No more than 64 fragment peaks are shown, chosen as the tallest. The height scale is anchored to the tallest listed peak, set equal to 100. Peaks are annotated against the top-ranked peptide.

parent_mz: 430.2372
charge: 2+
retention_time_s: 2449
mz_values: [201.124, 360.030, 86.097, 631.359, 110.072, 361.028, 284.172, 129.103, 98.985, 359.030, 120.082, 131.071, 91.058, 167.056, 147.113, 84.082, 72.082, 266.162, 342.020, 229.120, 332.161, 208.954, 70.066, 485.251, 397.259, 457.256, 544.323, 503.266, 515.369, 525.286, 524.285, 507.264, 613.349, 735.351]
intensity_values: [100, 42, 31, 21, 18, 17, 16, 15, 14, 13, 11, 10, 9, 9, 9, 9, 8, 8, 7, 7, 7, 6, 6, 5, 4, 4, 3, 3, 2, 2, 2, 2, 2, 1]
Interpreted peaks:
147.113: y1
284.172: y2
397.259: y3
544.323: y4
631.359: y5
229.120: b2
129.103: y1-H2O
266.162: y2-H2O
613.349: y5-H2O
201.124: a2
485.251: internal SFLH
84.082: immonium K-NH3
86.097: immonium L/I
110.072: immonium H
120.082: immonium F
Interpretation: DISFLHK
ID confidence: high, 99%
Alternative assignments: none close
PTMs: none; Elemental formula: C40H62N10O11; Precursor error: -0.1 ppm; Share of listed intensity explained: 61%; Cleavages seen: 5 of 6; From protein: 60S ribosomal protein L27 (PF3D7_1460700, Q8IKM5); Protein's organism: Plasmodium falciparum; Neutral mass: 858.460 Da

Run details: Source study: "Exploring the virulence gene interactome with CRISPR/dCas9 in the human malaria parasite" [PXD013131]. Sample from Plasmodium falciparum 3D7. Sample details: strain: 3D7. Protease used: trypsin. Instrument: Q Exactive HF-X (fragmentation by HCD).